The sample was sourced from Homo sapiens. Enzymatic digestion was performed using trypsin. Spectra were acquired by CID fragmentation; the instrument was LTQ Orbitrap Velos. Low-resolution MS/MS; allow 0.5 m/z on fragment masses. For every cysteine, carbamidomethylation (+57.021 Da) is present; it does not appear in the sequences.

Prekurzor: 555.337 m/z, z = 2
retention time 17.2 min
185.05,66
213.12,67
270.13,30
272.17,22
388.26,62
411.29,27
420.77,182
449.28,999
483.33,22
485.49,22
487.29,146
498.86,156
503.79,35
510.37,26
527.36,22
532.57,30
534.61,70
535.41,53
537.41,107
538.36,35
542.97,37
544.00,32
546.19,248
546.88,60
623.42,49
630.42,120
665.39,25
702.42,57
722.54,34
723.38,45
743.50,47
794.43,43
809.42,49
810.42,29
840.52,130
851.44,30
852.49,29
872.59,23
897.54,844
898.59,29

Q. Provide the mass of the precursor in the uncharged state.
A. First m/z − 1.00728, then × 2: 1108.659 Da.

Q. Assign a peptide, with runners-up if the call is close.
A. {"IVGPLE(+14.02)VNVR": "90%"}

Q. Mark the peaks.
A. y3+ 388.26 | y4+ 487.29 | y5+ 630.42 | y6+ 743.50 | y7+ 840.52 | y7++ 420.77 | y8+ 897.54 | y8++ 449.28 | y9++ 498.86 | b2+ 213.12 | b3+ 270.13 | b6+ 623.42 | b7+ 722.54 | p-H2O++ 546.19 | y8+ iso1 898.59